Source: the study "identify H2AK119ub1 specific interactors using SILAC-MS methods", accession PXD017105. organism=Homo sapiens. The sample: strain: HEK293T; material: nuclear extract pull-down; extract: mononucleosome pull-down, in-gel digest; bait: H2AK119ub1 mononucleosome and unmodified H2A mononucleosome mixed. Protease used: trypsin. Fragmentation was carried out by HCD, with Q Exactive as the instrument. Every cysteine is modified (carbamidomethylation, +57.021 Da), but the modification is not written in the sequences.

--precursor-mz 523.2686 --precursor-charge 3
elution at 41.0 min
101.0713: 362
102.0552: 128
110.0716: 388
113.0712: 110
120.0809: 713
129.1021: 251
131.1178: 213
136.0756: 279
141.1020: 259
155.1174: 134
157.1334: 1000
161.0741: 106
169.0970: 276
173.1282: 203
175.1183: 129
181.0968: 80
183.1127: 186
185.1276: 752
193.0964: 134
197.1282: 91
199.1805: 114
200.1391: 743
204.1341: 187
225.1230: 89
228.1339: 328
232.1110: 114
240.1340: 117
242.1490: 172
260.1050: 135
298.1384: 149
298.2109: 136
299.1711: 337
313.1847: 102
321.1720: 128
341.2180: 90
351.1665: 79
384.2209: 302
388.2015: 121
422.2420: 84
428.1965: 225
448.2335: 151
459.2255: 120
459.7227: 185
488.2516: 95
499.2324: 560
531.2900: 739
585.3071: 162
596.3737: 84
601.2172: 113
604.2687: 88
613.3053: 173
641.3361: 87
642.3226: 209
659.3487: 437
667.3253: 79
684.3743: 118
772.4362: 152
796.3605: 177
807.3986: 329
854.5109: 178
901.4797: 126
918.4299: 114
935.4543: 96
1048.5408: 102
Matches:
* APAMQPAEIQFAQR[Label:13C(6)15N(4)] (prob. 99%)
Elemental formula: C62[13C]6H108N16[15N]4O20S
Monoisotopic mass: 1566.7852 Da
Precursor error: -0.8 ppm
Backbone bonds with an ion: 10 of 13
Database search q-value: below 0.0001
Source protein: Ribosomal RNA processing protein 1 homolog B (RRP1B, Q14684)
Location: 2-15
Taxon: Homo sapiens
Precursor neutral mass: 1566.784 Da
What each peak is:
101.0713: 362 Imm-Q
102.0552: 128 Imm-E
110.0716: 388 n/a
113.0712: 110 n/a
120.0809: 713 Imm-F
129.1021: 251 n/a
131.1178: 213 n/a
136.0756: 279 n/a
141.1020: 259 a(2)
155.1174: 134 n/a
157.1334: 1000 n/a
161.0741: 106 n/a
169.0970: 276 b(2)
173.1282: 203 n/a
175.1183: 129 n/a
181.0968: 80 n/a
183.1127: 186 n/a
185.1276: 752 y(1)
193.0964: 134 n/a
197.1282: 91 n/a
199.1805: 114 n/a
200.1391: 743 n/a
204.1341: 187 n/a
225.1230: 89 n/a
228.1339: 328 n/a
232.1110: 114 n/a
240.1340: 117 b(3)
242.1490: 172 n/a
260.1050: 135 n/a
298.1384: 149 int. PAE
298.2109: 136 n/a
299.1711: 337 n/a
313.1847: 102 y(2)
321.1720: 128 n/a
341.2180: 90 n/a
351.1665: 79 n/a
384.2209: 302 y(3)
388.2015: 121 n/a
422.2420: 84 n/a
428.1965: 225 int. PAMQ
448.2335: 151 n/a
459.2255: 120 n/a
459.7227: 185 n/a
488.2516: 95 n/a
499.2324: 560 b(5)
531.2900: 739 y(4)
585.3071: 162 n/a
596.3737: 84 n/a
601.2172: 113 n/a
604.2687: 88 n/a
613.3053: 173 n/a
641.3361: 87 n/a
642.3226: 209 y(5)-NH3
659.3487: 437 y(5)
667.3253: 79 b(7)
684.3743: 118 n/a
772.4362: 152 y(6)
796.3605: 177 b(8)
807.3986: 329 n/a
854.5109: 178 n/a
901.4797: 126 y(7)
918.4299: 114 n/a
935.4543: 96 n/a
1048.5408: 102 n/a